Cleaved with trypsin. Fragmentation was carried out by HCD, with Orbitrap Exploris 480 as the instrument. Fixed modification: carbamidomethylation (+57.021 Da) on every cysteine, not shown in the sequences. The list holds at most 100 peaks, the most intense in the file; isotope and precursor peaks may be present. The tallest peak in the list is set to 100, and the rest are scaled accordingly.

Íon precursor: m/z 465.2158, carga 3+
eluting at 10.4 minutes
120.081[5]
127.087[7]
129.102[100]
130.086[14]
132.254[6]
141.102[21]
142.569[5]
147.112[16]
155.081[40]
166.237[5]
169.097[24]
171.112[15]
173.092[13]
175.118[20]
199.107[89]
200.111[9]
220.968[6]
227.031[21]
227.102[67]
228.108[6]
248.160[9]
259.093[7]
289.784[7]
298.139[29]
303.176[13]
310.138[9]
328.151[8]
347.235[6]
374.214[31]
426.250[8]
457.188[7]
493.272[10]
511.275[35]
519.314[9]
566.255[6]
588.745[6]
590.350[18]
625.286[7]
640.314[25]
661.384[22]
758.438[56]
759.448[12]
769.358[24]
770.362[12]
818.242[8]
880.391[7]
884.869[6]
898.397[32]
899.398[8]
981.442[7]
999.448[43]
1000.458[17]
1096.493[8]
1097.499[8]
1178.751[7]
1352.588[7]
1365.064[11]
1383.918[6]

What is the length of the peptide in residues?
Residues: 12.

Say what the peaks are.
141.10	internal AP-CO
169.10	internal AP
175.12	y(1)
199.11	a(2)
200.11	a(2) iso1
227.10	b(2)
228.11	b(2) iso1
259.09	internal EE
298.14	b(3)
303.18	y(2)
310.14	internal PTE-H2O
328.15	internal PTE
374.21	y(3)
457.19	internal PTEE
511.28	y(4)
625.29	b(6)
640.31	y(5)
769.36	y(6)
770.36	y(6) iso1
880.39	y(7)-H2O
898.40	y(7)
899.40	y(7) iso1
981.44	y(8)-H2O
999.45	y(8)
1000.46	y(8) iso1
1096.49	y(9)
1097.50	y(9) iso1

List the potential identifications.
PEAPTEEEHAQR
Certainty: 99%

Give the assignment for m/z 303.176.
For m/z 303.176, the assignment is y(2): the last 2 residues (QR), charge 1+.

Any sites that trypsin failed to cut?
It has none.